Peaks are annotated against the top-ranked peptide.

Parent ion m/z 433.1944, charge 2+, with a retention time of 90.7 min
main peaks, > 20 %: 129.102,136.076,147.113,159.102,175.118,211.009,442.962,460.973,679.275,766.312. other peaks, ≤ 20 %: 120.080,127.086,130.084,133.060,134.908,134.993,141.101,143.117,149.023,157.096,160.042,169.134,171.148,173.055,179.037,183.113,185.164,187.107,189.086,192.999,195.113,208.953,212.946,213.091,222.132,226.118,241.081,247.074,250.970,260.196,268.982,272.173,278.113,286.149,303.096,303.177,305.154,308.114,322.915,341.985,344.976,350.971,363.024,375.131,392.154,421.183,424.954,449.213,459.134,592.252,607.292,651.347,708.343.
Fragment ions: {"y6": 766.312, "y1": 175.118, "y5": 679.275, "y2": 303.177, "y4": 592.252, "y2-NH3": 286.149, "b2": 187.107}
Proposed sequence: VSSC(cam)EQR, 95%
PTMs: carbamidomethylation on C4
Chemical formula: C32H56N12O14S
Theoretical neutral mass: 864.3760 Da
Share of listed intensity explained: 17%
Bonds covered: 5 of 6
Stretches of unproven order: C4-E5

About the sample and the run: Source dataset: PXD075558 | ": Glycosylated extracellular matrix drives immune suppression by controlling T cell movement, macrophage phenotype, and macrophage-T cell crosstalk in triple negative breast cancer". The sample originates from Homo sapiens. The sample was digested using trypsin. What were the spectra measured on? Q Exactive.